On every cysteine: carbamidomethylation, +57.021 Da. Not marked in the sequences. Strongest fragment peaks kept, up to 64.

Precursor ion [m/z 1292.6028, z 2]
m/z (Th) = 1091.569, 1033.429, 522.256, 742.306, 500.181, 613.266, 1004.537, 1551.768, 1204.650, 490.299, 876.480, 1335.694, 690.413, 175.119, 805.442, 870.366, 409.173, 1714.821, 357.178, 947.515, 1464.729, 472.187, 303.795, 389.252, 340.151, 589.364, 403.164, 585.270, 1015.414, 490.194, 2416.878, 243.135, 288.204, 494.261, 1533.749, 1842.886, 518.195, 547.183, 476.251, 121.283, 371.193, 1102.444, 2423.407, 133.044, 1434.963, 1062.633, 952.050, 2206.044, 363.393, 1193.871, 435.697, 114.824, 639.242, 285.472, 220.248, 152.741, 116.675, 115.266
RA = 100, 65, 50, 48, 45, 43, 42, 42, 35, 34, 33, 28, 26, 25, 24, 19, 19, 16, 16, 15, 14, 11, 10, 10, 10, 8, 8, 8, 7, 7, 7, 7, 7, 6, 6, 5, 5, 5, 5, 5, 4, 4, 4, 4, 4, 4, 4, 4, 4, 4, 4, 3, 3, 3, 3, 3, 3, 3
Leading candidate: [Gln->pyro-Glu]-QIDCLEQYSEMISGAADTVTTLR 99%
Modified residues: cyclisation to pyroglutamate on the N-terminus; Formula: C108H174N28O41S2; Mass error: +3.0 ppm; Matched intensity: 81%; Bond coverage: 20 of 22; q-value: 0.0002; Measured neutral mass: 2583.191 Da
Annotation:
m/z 1091.569: y11
m/z 1033.429: b8
m/z 742.306: b6
m/z 500.181: b4
m/z 613.266: b5
m/z 1004.537: y10
m/z 1551.768: y15
m/z 1204.650: y12
m/z 490.299: y4
m/z 876.480: y8
m/z 1335.694: y13
m/z 690.413: y6
m/z 175.119: y1
m/z 805.442: y7
m/z 870.366: b7
m/z 1714.821: y16
m/z 947.515: y9
m/z 1464.729: y14
m/z 472.187: a4
m/z 389.252: y3
m/z 340.151: b3
m/z 589.364: y5
m/z 403.164: int(CLE)
m/z 585.270: a5
m/z 1015.414: b8-H2O
m/z 243.135: int(LE)
m/z 288.204: y2
m/z 1533.749: y15-H2O
m/z 1842.886: y17
m/z 518.195: int(DCLE)
m/z 371.193: int(LEQ)
m/z 1102.444: b9-H2O
m/z 133.044: imm C(cam)

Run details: Species of origin: Actinia fragacea. Conditions of this sample: extract: SDT buffer protein extract, trypsin digest. The digest was prepared with trypsin. How were the spectra acquired? On Q Exactive HF, using HCD.